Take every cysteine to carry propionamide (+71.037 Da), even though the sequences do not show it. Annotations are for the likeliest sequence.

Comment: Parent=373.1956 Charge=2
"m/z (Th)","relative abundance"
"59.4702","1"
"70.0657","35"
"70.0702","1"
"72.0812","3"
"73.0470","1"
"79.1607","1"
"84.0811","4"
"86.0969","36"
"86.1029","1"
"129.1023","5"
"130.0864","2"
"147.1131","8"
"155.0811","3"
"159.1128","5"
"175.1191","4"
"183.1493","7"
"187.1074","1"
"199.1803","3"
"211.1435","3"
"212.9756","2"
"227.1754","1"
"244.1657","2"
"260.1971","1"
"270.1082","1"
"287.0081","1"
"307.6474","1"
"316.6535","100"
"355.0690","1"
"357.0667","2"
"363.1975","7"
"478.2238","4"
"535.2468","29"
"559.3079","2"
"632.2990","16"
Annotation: 175.1191: y1+, 363.1975: y3+, 478.2238: y4+, 535.2468: y5+, 632.2990: y6+, 316.6535: y6++, 211.1435: b2+, 307.6474: y6-H2O++, 183.1493: a2+, 155.0811: internal PG, 270.1082: internal PGD, 70.0657: P immonium, 86.0969: L/I immonium
Interpretation: LPGDSTR [probable, 95%]
Modifications: none
Calculated monoisotopic mass: 744.3766 Da
Error: +0.0 ppm
Explained intensity: 83%
Cleavages seen: 5 of 6
Species: Bos taurus

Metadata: Species sampled: Bos taurus. Protein digestion was performed with trypsin. Mass spectrometer: Q Exactive HF.